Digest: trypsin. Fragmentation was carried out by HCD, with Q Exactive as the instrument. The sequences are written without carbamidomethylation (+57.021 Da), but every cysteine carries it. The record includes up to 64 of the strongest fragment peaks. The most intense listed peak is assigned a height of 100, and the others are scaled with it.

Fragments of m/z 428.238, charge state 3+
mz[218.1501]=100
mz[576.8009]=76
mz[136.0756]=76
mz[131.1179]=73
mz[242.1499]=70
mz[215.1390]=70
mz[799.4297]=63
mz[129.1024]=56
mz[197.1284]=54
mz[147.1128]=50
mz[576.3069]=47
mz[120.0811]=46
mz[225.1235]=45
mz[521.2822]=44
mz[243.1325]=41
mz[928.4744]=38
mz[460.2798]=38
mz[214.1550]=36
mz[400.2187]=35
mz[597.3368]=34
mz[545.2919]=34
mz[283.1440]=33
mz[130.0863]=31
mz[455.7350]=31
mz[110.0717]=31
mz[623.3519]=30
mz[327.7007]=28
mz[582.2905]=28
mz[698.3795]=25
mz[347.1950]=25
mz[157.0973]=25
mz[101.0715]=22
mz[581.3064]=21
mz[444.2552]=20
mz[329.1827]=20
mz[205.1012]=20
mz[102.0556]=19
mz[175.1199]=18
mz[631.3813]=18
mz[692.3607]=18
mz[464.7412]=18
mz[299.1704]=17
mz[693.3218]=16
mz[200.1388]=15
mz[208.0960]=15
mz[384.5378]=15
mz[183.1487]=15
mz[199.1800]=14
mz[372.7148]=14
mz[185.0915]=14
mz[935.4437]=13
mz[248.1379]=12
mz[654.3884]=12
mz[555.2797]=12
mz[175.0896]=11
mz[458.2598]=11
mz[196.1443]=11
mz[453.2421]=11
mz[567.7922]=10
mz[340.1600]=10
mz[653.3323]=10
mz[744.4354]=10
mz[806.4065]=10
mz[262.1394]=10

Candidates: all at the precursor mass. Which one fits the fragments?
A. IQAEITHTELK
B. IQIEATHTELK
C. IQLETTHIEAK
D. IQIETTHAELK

(C)
Number of matched b and y ions: 3 for A, 7 for B, 13 for C and 11 for D.

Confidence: 99%
Ion assignments:
imm Q 101.0715
imm E 102.0556
imm H 110.0717
y1-H2O 129.1024
y1-NH3 130.0863
y1 147.1128
y2-H2O 200.1388
a2 214.1550
int LE-CO 215.1390
y2 218.1501
b2-NH3 225.1235
b2 242.1499
int LE 243.1325
y5(2+) 299.1704
y3-H2O 329.1827
int TTH 340.1600
y3 347.1950
y7(2+) 400.2187
int TTHI 453.2421
y8-H2O(2+) 455.7350
y4 460.2798
y8(2+) 464.7412
y9(2+) 521.2822
y10-H2O(2+) 576.3069
y10-NH3(2+) 576.8009
y5 597.3368
y6 698.3795
y7 799.4297
b7-NH3 806.4065
y8 928.4744